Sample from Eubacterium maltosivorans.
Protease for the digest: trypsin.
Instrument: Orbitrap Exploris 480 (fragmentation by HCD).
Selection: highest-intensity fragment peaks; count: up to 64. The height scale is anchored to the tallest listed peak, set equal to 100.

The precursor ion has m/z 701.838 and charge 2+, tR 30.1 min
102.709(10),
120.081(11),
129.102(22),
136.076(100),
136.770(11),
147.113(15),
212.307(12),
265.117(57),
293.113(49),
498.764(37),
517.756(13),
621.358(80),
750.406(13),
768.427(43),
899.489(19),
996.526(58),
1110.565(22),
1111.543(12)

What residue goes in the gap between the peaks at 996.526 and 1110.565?
The match is asparagine (N): gap 114.039, residue mass 114.043.

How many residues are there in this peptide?
Residue count: 11.

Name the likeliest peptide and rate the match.
  YENPMFPLYTK (prob. 0.99)

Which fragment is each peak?
m/z 120.08: immonium F
m/z 129.10: y1-H2O
m/z 136.08: immonium Y
m/z 147.11: y1
m/z 265.12: a2
m/z 293.11: b2
m/z 498.76: y8(2+)
m/z 621.36: y5
m/z 768.43: y6
m/z 996.53: y8
m/z 1110.57: y9

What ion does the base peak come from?
Ion: immonium Y. m/z: 136.076. Corresponds to the immonium ion of tyrosine.